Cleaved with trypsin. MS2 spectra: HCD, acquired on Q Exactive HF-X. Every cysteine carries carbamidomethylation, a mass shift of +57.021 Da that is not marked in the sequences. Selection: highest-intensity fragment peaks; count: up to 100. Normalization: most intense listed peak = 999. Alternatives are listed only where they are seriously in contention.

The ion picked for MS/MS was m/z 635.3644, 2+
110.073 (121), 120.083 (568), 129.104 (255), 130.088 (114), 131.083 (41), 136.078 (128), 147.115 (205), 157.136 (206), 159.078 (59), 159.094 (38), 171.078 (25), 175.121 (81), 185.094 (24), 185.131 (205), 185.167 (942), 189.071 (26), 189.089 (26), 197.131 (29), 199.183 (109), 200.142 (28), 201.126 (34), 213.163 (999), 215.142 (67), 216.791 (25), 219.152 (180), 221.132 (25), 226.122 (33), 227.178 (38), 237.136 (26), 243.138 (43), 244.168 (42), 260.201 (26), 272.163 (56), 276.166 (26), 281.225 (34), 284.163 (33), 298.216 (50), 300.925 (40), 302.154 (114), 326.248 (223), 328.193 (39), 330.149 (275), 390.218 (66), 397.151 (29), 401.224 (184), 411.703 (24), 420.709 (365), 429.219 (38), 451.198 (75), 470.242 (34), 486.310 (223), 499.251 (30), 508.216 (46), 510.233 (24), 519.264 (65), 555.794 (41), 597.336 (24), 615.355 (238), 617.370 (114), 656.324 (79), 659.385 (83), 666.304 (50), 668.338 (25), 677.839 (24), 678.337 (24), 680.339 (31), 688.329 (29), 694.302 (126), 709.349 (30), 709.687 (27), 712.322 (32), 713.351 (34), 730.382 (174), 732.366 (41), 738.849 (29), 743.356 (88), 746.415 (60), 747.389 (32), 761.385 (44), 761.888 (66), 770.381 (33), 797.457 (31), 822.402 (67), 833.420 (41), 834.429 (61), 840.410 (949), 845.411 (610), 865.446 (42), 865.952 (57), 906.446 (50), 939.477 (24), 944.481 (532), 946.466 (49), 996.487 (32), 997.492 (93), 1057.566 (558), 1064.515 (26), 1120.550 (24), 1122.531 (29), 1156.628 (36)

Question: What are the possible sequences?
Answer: IVIVDDEPITR
Posterior probability: 0.99
Other contenders: nothing close

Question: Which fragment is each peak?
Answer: 175.12 y1 | 185.17 a2 | 213.16 b2 | 326.25 b3 | 328.19 internal IVD | 486.31 y4 | 615.36 y5 | 713.35 y6-NH3 | 730.38 y6 | 845.41 y7 | 944.48 y8 | 1057.57 y9 | 1156.63 y10

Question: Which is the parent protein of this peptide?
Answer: ANTAR domain-containing response regulator (RAK27_04040, A0AAW9K3L4, Carnobacterium maltaromaticum), residues 5 to 15.